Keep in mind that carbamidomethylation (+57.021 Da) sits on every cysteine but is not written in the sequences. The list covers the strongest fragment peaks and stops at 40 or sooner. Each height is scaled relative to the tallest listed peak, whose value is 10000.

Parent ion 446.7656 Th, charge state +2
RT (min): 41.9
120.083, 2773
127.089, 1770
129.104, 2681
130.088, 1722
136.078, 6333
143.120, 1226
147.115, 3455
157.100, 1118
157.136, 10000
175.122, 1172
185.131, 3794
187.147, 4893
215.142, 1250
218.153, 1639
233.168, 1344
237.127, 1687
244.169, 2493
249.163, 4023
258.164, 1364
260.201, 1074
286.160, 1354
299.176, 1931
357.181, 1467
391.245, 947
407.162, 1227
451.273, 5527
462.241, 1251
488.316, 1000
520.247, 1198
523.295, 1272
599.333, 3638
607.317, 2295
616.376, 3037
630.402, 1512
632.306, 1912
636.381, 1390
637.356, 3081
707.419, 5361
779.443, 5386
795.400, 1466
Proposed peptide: IYQDLIK
Reliability: 99%
Modifications: none
Formula: C42H69N9O12
Calculated monoisotopic mass: 891.5066 Da
Explained intensity: 32%
Bond coverage: 6 of 6
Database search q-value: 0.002
From protein: DNA polymerase III subunit delta (BTBSAS_110020, A0A1D2KIY1)
Location: 233-239
Residues the ladder does not order: none
Labelled peaks: 129.104 = y1-H2O, 130.088 = y1-NH3, 136.078 = immonium Y, 147.115 = y1, 249.163 = a2, 260.201 = y2, 357.181 = QDL internal, 407.162 = YQD internal, 488.316 = y4, 520.247 = b4, 616.376 = y5, 779.443 = y6

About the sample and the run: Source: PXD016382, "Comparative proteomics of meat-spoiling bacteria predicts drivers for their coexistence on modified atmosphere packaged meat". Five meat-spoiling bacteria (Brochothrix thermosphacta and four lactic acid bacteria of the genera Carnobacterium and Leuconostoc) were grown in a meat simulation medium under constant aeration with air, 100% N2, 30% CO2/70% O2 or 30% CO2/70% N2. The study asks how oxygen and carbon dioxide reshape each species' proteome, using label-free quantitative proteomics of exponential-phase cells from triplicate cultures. The digest was prepared with trypsin. Acquisition details: instrument Q Exactive HF-X, fragmentation HCD.